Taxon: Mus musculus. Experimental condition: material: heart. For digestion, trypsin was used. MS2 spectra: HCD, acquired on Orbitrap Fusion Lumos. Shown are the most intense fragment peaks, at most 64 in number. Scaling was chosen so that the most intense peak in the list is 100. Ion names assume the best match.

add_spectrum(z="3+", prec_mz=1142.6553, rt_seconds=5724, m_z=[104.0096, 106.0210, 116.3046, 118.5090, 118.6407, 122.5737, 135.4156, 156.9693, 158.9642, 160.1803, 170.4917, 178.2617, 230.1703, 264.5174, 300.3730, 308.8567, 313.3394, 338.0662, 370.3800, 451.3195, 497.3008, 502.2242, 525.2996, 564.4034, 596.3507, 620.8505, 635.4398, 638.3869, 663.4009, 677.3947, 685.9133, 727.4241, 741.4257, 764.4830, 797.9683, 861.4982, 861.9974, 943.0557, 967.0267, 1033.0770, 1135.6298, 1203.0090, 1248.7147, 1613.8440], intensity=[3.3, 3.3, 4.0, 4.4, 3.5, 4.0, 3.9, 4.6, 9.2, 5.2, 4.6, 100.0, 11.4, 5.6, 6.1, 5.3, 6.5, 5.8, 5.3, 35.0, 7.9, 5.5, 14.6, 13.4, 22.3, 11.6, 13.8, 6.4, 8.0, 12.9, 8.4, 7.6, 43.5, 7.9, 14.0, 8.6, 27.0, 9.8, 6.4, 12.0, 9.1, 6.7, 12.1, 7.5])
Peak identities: 451.32: y(1) | 564.40: y(2) | 635.44: y(3) | 764.48: y(4) | 1135.63: y(7) | 1248.71: y(8) | 620.85: b(6)(2+) | 677.39: b(7)(2+) | 741.43: b(8)(2+) | 797.97: b(9)(2+) | 862.00: b(10)(2+) | 1033.08: b(13)(2+) | 861.50: y(5)-NH3
Proposed sequence: [+304.2071]-ASK[+304.2071]EESLQIQVQDILEQNEALK[+304.2071], 99%
Monoisotopic mass: 3424.9235 Da | Explained intensity: 42% | Species: Mus musculus | Order not shown by the fragments: A1-S6, V11-D13, E16-N18